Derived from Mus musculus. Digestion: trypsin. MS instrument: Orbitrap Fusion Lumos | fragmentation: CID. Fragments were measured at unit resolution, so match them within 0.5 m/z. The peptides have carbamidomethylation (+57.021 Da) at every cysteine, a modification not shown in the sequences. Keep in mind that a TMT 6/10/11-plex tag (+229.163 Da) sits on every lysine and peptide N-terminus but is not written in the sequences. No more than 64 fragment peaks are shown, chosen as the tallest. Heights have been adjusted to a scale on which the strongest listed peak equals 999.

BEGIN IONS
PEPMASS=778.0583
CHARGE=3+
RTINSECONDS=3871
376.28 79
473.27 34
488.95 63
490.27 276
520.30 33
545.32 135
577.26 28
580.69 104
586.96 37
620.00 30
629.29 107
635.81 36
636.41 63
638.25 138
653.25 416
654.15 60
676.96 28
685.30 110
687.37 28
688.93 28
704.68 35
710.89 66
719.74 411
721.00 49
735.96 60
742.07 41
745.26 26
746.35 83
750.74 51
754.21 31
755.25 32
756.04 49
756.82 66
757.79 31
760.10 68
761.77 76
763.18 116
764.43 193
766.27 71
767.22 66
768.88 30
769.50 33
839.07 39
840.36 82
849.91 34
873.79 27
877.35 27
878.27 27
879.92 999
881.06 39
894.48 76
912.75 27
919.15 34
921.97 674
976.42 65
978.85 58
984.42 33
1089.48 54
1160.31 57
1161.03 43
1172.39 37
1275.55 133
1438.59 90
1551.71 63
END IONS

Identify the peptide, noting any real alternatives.
1) YEYSM(+15.99)GLADYLQYNK (prob. 0.99)

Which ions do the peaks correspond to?
y1 +K	376.28
y2 +N	490.27
y3 +Y	653.25
y5 +LQ	894.48
y7^2 +DY	586.96
b3 +YEY	685.30
b6 +SM(+15.99)G	976.42
b7 +L	1089.48
b7^2	545.32
b8^2 +A	580.69
b9 +D	1275.55
b9^2	638.25
b10 +Y	1438.59
b10^2	719.74
b11 +L	1551.71
b12^2 +Q	840.36
b13^2 +Y	921.97
y2-NH3	473.27
y3-NH3	636.41
y4-NH3	764.43
b9-H2O^2	629.29
b10-H2O^2	710.89
y3+i	654.15

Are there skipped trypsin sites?
Missed sites: 0.

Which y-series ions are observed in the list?
y1, y2, y3, y5 and y7.